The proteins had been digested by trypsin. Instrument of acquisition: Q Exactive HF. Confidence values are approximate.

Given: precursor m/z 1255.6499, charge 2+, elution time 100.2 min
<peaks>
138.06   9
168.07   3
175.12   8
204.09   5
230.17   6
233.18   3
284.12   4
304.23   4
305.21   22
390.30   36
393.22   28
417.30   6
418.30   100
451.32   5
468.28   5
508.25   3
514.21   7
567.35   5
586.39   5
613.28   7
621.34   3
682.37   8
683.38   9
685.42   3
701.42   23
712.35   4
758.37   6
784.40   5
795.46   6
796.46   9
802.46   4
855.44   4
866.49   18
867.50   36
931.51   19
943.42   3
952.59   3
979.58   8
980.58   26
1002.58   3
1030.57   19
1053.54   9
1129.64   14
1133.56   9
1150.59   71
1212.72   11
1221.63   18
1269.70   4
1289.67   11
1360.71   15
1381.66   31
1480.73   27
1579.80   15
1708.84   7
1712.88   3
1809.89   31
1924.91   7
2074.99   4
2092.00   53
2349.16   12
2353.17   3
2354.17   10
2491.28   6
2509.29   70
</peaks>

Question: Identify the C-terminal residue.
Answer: Arginine, symbol R.

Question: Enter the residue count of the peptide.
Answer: Residue count: 20.

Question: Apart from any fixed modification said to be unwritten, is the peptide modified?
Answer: Yes, it carries a TMTpro tag on the N-terminus and carbamidomethylation on C9.

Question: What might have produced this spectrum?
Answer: [TMTpro]-LPADTEVVC[Carbamidomethyl]APPTAYIDFAR (confidence 99%)

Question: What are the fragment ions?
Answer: b1 (418.30); y10 (1150.59); a1 (390.30); y12 (1381.66); y16 (1809.89); y3 (393.22); y13 (1480.73); b4 (701.42); whole tag (305.21); b6 (931.51); b7 (1030.57); y11 (1221.63); b10 (1360.71); y14 (1579.80); b8 (1129.64); b9 (1289.67); y10-NH3 (1133.56); y9 (1053.54); y1 (175.12); PADTEV internal (613.28); y15 (1708.84); y17 (1924.91); PADTE internal (514.21); y6 (784.40); b3 (586.39); b5 (802.46); y7 (855.44); PAD internal (284.12); y19-H2O (2074.99); y4 (508.25); y5 (621.34); a7 (1002.58)

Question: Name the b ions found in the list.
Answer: b1, b3, b4, b5, b6, b7, b8, b9 and b10.

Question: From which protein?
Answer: Triosephosphate isomerase (Tpi1, P48500), residues 34 to 53 (other genes whose proteins hold it: 1).

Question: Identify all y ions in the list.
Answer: y1, y3, y4, y5, y6, y7, y9, y10, y11, y12, y13, y14, y15, y16 and y17.

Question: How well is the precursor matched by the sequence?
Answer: The deviation from the calculated m/z of 1255.6497 is +0.2 ppm.